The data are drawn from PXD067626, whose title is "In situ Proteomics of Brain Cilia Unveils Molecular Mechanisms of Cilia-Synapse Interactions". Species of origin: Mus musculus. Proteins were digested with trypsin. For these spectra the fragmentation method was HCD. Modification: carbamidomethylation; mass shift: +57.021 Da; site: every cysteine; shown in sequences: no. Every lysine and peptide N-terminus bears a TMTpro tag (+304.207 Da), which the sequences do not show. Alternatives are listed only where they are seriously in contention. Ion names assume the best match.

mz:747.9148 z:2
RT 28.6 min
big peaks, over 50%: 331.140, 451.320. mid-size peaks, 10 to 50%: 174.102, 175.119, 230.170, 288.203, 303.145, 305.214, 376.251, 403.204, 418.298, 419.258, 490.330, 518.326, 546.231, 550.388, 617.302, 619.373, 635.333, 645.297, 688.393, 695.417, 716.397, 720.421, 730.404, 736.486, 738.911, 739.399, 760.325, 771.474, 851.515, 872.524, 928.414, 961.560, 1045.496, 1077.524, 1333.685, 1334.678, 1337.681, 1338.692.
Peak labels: 451.320 -> y1 +K; 1077.524 -> y7; 418.298 -> b1 +I; 490.330 -> y2-H2O; 738.911 -> prec-H2O²⁺; 739.399 -> prec-NH3²⁺; 305.214 -> whole tag
Top candidate: IHADMDGK
Probability: 0.50
Neutral mass: 1493.815 Da